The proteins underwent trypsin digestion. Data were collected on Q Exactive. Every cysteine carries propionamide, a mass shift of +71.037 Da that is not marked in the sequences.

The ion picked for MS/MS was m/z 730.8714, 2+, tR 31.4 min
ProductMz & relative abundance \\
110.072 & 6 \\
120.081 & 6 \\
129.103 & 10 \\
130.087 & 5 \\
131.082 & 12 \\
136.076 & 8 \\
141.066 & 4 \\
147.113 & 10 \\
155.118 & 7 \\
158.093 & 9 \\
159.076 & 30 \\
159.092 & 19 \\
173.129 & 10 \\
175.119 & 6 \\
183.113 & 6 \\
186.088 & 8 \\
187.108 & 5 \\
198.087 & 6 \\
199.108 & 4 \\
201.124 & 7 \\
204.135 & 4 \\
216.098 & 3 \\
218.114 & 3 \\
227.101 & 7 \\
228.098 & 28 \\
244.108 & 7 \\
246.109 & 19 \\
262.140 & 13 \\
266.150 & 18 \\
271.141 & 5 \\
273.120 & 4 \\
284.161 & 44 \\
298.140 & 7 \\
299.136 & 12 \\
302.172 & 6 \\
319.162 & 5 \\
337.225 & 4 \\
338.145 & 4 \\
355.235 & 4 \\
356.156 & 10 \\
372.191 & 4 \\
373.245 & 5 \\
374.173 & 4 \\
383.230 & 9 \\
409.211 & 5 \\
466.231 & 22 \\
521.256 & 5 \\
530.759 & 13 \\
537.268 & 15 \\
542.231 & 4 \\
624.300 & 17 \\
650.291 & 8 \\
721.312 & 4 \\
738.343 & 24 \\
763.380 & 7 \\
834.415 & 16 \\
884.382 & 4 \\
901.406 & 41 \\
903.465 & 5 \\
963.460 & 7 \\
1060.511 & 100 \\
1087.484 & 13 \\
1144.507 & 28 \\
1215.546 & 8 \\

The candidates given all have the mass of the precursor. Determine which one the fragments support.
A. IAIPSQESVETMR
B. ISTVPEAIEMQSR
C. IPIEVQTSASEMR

Option B. Ion types: b and y; matched: 1 for A, 10 for B and 1 for C.

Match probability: 0.90
Fragment annotation: {"y1-NH3": 158.093, "a2": 173.129, "y1": 175.119, "b2-H2O": 183.113, "b2": 201.124, "b3-H2O": 284.161, "int. PEA": 298.140, "b3": 302.172, "int. IEM": 374.173, "b4-H2O": 383.230, "y4": 521.256, "y9^2": 530.759, "y5": 650.291, "y6": 763.380, "y7": 834.415, "y8": 963.460, "y9": 1060.511}
Further peaks fit a co-eluting peptide: TGSAGWYNSAGFDK, 2+, precursor 730.83. Ions: y1 147.113, b2 159.076, b3 246.109, y2 262.140, y3 409.211, y4 466.231, y5 537.268, y6 624.300, y7 738.343, y8 901.406, y9 1087.484, y10 1144.507, y11 1215.546